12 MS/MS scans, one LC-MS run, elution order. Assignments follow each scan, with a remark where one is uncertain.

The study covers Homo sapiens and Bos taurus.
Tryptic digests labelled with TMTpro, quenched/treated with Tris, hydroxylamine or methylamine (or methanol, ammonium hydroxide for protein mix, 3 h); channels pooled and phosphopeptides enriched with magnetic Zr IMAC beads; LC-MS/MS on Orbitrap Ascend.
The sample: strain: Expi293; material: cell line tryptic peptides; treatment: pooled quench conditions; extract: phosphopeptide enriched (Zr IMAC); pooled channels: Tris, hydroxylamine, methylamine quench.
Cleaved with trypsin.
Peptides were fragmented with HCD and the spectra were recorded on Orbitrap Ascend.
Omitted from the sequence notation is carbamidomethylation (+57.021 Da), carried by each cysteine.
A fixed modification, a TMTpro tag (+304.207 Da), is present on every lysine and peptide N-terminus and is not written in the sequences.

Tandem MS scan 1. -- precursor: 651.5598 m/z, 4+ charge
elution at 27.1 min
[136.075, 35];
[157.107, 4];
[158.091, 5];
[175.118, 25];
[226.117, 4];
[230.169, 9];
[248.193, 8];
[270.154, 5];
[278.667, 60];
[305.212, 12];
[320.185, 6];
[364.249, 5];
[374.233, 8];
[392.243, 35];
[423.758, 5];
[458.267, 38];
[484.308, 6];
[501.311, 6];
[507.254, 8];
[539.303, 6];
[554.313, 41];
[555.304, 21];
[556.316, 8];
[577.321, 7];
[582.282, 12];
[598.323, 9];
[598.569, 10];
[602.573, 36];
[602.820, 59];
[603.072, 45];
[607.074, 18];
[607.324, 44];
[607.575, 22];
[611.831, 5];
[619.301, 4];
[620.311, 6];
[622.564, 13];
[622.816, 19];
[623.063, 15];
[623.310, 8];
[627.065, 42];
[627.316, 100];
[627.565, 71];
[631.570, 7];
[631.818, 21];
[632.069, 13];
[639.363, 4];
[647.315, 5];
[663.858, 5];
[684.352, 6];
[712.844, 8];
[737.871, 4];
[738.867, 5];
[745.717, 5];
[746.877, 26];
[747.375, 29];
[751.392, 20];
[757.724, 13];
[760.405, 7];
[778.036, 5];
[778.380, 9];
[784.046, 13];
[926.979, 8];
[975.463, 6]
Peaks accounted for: none
Sequences that fit: no confident match

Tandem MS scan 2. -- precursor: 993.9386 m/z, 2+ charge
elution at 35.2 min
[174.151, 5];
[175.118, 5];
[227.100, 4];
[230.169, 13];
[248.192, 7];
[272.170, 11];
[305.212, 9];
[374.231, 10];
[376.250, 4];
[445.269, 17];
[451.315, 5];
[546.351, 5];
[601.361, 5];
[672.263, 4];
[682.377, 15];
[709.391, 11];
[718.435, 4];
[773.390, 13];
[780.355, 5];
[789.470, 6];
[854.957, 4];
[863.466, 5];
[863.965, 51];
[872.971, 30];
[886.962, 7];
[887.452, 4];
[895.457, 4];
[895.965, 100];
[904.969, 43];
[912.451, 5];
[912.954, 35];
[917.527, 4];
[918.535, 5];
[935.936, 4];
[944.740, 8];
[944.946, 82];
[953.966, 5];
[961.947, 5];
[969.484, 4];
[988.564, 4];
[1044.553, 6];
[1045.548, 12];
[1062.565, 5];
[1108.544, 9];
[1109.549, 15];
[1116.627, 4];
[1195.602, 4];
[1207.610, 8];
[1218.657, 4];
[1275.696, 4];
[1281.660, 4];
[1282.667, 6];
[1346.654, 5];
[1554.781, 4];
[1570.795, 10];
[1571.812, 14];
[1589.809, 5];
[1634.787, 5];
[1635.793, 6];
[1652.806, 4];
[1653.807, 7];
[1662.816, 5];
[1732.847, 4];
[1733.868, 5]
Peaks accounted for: 305.212 = cleaved tag | 376.250 = b1 | 546.351 = b3 | 718.435 = b5 | 789.470 = b6 | 917.527 = b7 | 918.535 = b7 iso1 | 944.946 = prec-H3PO4++ | 988.564 = b8 | 1116.627 = b9
Sequences that fit:
- AVATAAQAQT(+79.97)GPEEDSG	55%

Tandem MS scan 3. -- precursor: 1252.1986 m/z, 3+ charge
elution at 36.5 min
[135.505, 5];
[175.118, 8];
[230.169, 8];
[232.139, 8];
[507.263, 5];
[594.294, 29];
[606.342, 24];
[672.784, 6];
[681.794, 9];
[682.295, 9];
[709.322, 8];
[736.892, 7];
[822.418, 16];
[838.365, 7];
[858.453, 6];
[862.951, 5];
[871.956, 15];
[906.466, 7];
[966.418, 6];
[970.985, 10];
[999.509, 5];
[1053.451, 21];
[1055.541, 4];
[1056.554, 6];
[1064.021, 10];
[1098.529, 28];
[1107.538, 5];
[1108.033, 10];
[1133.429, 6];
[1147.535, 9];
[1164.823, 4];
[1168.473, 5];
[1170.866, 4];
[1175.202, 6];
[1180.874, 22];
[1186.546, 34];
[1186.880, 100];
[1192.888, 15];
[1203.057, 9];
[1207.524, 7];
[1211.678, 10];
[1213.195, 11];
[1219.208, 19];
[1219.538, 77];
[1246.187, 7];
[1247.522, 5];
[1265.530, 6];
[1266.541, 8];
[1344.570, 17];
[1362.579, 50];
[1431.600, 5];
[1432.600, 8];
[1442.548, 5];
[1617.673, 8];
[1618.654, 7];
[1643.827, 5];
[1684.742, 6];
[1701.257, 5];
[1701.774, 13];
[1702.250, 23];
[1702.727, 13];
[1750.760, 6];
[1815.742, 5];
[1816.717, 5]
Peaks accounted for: 175.118 = y1 | 232.139 = y2 | 507.263 = y4 | 594.294 = y5 | 606.342 = b6++ | 672.784 = y12-H2O++ | 681.794 = y12++ | 682.295 = y12++ iso1 | 709.322 = y6 | 736.892 = b9++ | 822.418 = b11++ | 838.365 = y7 | 862.951 = b12-H2O++ | 871.956 = b12++ | 906.466 = b13-H3PO4++ | 966.418 = y8 | 970.985 = b14-H3PO4++ | 1053.451 = y9 | 1064.021 = b16-H3PO4++ | 1168.473 = y10 | 1211.678 = b6 | 1219.208 = prec-H3PO4+++ | 1219.538 = prec-H3PO4+++ iso1 | 1246.187 = prec-NH3+++ | 1247.522 = y11-H2O | 1265.530 = y11 | 1266.541 = y11 iso1 | 1344.570 = y12-H2O | 1362.579 = y12 | 1431.600 = y13-H3PO4 | 1432.600 = y13-H3PO4 iso1 | 1617.673 = y15-H3PO4 | 1643.827 = b11
Sequences that fit:
- NKGTSDSSSGNVS(+79.97)EGES(+79.97)PPDSQEDSFQGR via the M+1 peak	98%

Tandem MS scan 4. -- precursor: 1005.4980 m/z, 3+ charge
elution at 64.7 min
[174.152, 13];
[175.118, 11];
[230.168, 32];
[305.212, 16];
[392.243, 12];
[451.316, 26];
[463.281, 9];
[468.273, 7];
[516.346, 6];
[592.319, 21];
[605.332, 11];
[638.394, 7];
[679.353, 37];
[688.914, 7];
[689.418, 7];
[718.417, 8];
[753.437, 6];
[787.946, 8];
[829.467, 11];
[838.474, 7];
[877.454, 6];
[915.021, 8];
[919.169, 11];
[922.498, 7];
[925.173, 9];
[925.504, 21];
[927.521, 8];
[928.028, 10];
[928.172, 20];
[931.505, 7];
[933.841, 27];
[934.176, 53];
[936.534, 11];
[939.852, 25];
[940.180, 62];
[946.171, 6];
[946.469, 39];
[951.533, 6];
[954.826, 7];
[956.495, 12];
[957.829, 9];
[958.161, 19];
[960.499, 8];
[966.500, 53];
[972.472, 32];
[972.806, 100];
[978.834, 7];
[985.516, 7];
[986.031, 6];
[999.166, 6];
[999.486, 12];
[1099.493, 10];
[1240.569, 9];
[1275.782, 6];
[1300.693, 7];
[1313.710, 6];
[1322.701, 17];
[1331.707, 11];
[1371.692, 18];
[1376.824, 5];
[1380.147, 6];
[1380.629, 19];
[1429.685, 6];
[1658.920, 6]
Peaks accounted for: 305.212 = cleaved tag | 392.243 = b1 | 451.316 = y1 | 463.281 = b2 | 592.319 = b3 | 638.394 = y6++ | 679.353 = b4 | 688.914 = y7++ | 689.418 = y7++ iso1 | 753.437 = y8++ | 787.946 = y9-H3PO4++ | 838.474 = y10-H3PO4++ | 877.454 = b6 | 936.534 = y12-H3PO4++ | 946.469 = b7-H3PO4 | 985.516 = y12++ | 999.166 = prec-H2O+++ | 999.486 = prec-NH3+++ | 1240.569 = b9 | 1275.782 = y6 | 1376.824 = y7
Sequences that fit:
- SAESPTS(+79.97)PVTS(+79.97)ETGSTFKK via the M+1 peak	95%
- SAESPTS(+79.97)PVT(+79.97)SETGSTFKK via the M+1 peak	5%

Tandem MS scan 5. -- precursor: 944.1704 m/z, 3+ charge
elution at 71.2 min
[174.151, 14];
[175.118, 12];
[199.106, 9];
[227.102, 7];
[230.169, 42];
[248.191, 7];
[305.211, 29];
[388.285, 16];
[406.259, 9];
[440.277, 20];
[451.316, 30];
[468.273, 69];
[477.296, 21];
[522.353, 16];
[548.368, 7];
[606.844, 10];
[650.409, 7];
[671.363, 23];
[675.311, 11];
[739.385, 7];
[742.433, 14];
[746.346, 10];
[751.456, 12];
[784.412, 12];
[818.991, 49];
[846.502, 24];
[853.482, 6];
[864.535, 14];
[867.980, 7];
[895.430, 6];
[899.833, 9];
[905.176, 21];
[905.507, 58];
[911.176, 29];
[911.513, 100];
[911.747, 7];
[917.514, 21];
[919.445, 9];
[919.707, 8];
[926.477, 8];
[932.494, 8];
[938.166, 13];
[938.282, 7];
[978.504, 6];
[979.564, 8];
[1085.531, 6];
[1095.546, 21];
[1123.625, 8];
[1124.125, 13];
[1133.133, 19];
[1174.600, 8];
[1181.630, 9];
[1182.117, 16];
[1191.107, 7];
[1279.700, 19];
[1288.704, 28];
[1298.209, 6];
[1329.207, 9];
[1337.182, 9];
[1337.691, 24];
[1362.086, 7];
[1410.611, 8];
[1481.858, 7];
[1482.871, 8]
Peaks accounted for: 305.211 = cleaved tag | 440.277 = a1 | 451.316 = y1 | 468.273 = b1 | 522.353 = y2 | 650.409 = y3 | 739.385 = b4 | 751.456 = y4 | 818.991 = y9++ | 864.535 = y5 | 911.176 = prec-H3PO4+++ | 911.513 = prec-H3PO4+++ iso1 | 938.166 = prec-NH3+++ | 979.564 = y6 | 1095.546 = b8-H3PO4
Sequences that fit:
- YPSSISSS(+79.97)PQKDLTQAK via the M+1 peak	60%
- YPSSIS(+79.97)SSPQKDLTQAK via the M+1 peak	20%
- YPSSISS(+79.97)SPQKDLTQAK via the M+1 peak	10%

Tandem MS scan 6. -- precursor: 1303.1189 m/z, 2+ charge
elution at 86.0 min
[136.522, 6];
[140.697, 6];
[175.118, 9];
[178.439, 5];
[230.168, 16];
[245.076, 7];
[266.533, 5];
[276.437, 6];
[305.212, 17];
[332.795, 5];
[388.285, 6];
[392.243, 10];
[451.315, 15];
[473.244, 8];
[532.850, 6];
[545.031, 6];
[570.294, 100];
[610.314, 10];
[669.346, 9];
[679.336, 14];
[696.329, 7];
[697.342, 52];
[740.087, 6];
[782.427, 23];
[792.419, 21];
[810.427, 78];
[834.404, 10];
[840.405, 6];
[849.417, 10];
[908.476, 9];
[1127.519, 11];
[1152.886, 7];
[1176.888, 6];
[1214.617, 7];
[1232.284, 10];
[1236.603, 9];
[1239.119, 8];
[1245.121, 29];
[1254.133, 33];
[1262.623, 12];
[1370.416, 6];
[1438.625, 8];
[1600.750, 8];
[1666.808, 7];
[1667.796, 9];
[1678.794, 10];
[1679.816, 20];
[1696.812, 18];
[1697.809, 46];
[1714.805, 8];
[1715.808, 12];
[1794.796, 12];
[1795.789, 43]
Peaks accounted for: 175.118 = y1 | 305.212 = cleaved tag | 392.243 = b1 | 473.244 = y5 | 570.294 = y6 | 610.314 = b3 | 669.346 = a4 | 679.336 = b4-H2O | 697.342 = b4 | 792.419 = b5-H2O | 810.427 = b5 | 1696.812 = y18-H3PO4 | 1697.809 = y18-H3PO4 iso1 | 1794.796 = y18 | 1795.789 = y18 iso1
Sequences that fit:
- SMSSIPPYPASSLASSS(+79.97)PPGSGR via the M+1 peak	50%
- SMSSIPPYPAS(+79.97)SLASSSPPGSGR via the M+1 peak	10%
- SMSSIPPYPASS(+79.97)LASSSPPGSGR via the M+1 peak	10%
- SMSSIPPYPASSLAS(+79.97)SSPPGSGR via the M+1 peak	10%

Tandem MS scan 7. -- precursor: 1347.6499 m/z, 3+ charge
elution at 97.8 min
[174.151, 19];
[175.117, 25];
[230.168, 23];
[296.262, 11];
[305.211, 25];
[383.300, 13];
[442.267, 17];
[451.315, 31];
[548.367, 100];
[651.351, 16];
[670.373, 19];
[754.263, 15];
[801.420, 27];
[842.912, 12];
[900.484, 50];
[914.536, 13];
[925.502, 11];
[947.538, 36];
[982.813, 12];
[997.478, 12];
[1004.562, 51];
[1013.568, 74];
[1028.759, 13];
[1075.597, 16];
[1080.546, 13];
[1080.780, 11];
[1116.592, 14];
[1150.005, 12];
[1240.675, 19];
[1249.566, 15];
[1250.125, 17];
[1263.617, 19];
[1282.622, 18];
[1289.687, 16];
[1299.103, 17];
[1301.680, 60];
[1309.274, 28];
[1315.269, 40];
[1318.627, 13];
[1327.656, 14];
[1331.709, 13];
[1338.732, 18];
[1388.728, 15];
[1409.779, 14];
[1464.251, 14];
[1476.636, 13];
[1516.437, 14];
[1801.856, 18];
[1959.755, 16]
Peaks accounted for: 305.211 = cleaved tag | 442.267 = b1 | 451.315 = y1 | 548.367 = y2 | 651.351 = y10++ | 670.373 = b3 | 801.420 = b4 | 900.484 = b5 | 947.538 = y6 | 1004.562 = y7 | 1013.568 = b6 | 1075.597 = y8 | 1301.680 = y10 | 1338.732 = b9 | 1388.728 = y11 | 1409.779 = b10
Sequences that fit:
- HLDMVLPEVASSCGPSTS(+79.97)PSNTSPEAGPSSQPK via the M+1 peak	30%
- HLDMVLPEVASS(+79.97)CGPSTSPSNTSPEAGPSSQPK via the M+1 peak	10%
- HLDMVLPEVASSCGPSTSPS(+79.97)NTSPEAGPSSQPK via the M+1 peak	10%
- HLDMVLPEVAS(+79.97)SCGPSTSPSNTSPEAGPSSQPK via the M+1 peak	10%

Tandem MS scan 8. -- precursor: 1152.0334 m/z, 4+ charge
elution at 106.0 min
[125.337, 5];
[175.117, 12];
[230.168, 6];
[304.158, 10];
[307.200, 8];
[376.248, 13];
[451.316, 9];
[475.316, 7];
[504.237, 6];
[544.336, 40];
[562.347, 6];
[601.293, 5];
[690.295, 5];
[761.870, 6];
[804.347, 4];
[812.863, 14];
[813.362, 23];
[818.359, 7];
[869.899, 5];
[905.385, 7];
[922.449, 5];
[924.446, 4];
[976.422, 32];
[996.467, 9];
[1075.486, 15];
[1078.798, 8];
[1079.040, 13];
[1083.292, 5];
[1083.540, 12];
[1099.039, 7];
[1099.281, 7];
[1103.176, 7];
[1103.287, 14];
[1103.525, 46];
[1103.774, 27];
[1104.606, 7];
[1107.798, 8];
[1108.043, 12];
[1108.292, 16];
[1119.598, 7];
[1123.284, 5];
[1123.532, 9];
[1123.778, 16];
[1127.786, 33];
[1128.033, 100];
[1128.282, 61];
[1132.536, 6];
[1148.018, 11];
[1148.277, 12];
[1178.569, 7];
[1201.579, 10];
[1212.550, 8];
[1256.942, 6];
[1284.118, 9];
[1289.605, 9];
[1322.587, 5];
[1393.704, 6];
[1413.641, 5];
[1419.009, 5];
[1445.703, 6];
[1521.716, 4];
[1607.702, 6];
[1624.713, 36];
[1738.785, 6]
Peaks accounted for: 175.117 = y1 | 304.158 = y2 | 376.248 = b1 | 475.316 = b2 | 504.237 = y4 | 544.336 = b3-H3PO4 | 601.293 = b8++ | 690.295 = y6 | 804.347 = y16-NH3++ | 812.863 = y16++ | 813.362 = y16++ iso1 | 818.359 = y8 | 905.385 = y9 | 976.422 = y10 | 1075.486 = y11 | 1201.579 = b8 | 1212.550 = y12 | 1521.716 = b12-H3PO4 | 1607.702 = y16-NH3 | 1624.713 = y16
Sequences that fit:
- AVS(+79.97)PPHLDGPPS(+79.97)PRS(+79.97)PVIGSEVFLPNSNHVASGAGEAEER	55%
- AVS(+79.97)PPHLDGPPS(+79.97)PRSPVIGS(+79.97)EVFLPNSNHVASGAGEAEER	15%
- AVS(+79.97)PPHLDGPPSPRS(+79.97)PVIGS(+79.97)EVFLPNSNHVASGAGEAEER	10%

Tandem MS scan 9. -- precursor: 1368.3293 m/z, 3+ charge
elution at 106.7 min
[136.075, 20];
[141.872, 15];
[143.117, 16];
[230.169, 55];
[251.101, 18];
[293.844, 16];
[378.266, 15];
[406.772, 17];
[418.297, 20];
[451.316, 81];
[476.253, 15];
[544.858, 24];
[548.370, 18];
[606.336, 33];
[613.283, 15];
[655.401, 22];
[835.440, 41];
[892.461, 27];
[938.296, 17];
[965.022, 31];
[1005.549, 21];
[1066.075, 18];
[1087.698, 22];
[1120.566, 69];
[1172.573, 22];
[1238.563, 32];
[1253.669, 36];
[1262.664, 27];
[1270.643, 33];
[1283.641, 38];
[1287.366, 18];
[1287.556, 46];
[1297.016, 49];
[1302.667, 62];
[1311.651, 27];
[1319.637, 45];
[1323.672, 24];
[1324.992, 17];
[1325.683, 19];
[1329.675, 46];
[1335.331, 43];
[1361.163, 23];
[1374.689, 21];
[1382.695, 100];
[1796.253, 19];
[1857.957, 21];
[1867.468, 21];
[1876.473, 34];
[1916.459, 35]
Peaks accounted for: 136.075 = imm Y | 378.266 = a1 | 451.316 = y1 | 606.336 = b3 | 655.401 = y3 | 835.440 = b5 | 892.461 = b6 | 1005.549 = b7 | 1087.698 = y4 | 1120.566 = b8 | 1283.641 = b9 | 1382.695 = b10
Sequences that fit:
- TEATQGLDYVPSAGTIS(+79.97)PTS(+79.97)SLEEDKGFK via the M+2 peak	15%
- TEATQGLDYVPS(+79.97)AGTIS(+79.97)PTSSLEEDKGFK via the M+2 peak	15%
- TEATQGLDYVPSAGTIS(+79.97)PTSS(+79.97)LEEDKGFK via the M+2 peak	15%
- TEATQGLDYVPSAGTIS(+79.97)PT(+79.97)SSLEEDKGFK via the M+2 peak	5%

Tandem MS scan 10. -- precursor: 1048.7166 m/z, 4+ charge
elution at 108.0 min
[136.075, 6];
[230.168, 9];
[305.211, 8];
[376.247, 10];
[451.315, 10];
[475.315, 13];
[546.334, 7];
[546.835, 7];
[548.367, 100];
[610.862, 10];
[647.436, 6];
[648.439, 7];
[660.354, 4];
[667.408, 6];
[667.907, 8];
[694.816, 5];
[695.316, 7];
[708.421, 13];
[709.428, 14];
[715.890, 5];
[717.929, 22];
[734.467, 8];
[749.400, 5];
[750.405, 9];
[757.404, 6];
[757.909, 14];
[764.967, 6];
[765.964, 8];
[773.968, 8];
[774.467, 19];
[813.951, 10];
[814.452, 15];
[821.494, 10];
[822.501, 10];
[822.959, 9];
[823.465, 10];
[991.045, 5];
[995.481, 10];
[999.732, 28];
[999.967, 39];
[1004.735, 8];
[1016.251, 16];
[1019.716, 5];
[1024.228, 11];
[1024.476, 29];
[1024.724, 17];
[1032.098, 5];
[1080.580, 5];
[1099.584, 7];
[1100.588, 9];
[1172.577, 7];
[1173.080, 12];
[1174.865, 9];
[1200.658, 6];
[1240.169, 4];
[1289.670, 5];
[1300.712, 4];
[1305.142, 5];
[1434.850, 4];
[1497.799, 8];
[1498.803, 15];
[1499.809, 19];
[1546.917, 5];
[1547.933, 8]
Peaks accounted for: none
Sequences that fit: not identified

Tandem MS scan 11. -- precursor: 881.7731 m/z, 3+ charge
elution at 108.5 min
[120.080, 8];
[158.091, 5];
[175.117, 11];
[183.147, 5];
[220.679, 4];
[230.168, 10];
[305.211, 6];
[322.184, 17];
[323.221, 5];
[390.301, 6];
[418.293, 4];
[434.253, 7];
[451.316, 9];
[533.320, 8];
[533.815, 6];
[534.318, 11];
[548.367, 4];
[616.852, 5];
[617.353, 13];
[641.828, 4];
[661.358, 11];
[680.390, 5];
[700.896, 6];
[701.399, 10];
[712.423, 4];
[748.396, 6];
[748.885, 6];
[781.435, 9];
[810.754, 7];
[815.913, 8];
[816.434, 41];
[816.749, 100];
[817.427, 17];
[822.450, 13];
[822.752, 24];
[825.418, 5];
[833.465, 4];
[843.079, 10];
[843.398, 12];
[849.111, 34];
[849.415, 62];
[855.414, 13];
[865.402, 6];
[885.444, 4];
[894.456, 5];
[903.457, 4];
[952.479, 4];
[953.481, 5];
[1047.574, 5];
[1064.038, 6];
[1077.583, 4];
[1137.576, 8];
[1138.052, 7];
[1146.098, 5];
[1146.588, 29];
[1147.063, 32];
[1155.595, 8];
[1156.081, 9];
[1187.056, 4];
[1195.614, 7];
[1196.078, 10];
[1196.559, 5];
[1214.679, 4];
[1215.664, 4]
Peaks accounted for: 120.080 = imm F | 305.211 = cleaved tag | 390.301 = a1 | 418.293 = b1 | 451.316 = y1 | 533.320 = b2 | 533.815 = y7++ | 534.318 = y7++ iso1 | 616.852 = y9-H3PO4++ | 617.353 = y9-H3PO4++ iso1 | 680.390 = b3 | 700.896 = y11-H3PO4++ | 701.399 = y11-H3PO4++ iso1 | 712.423 = y4 | 781.435 = b4
Sequences that fit:
- IDFTPVS(+79.97)PAPS(+79.97)PTRGFGK via the M+1 peak	45%
- IDFTPVS(+79.97)PAPSPT(+79.97)RGFGK via the M+1 peak	5%

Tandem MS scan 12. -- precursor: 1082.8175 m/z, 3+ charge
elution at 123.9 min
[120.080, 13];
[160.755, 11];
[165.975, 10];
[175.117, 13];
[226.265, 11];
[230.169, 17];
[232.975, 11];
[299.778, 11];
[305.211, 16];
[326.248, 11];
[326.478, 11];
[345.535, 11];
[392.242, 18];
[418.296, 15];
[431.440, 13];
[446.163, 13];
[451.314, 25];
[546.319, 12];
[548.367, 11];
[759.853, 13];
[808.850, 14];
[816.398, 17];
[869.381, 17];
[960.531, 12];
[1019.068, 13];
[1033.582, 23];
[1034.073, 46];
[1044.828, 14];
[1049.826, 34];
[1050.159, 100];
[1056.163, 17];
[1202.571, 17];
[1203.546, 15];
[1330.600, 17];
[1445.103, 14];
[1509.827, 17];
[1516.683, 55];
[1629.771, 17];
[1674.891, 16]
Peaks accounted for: 175.117 = y1 | 305.211 = cleaved tag | 759.853 = b12-H3PO4++ | 808.850 = b12++ | 816.398 = b13-H3PO4++ | 1049.826 = prec-H3PO4+++ | 1050.159 = prec-H3PO4+++ iso1 | 1202.571 = y10 | 1330.600 = y11 | 1516.683 = y12 | 1629.771 = y13
Sequences that fit:
- NGS(+79.97)YGESSLEAHIWQEEEEVVQANR via the M+1 peak	25%
- NGSYGES(+79.97)SLEAHIWQEEEEVVQANR via the M+1 peak	20%
- NGSYGESS(+79.97)LEAHIWQEEEEVVQANR via the M+1 peak	10%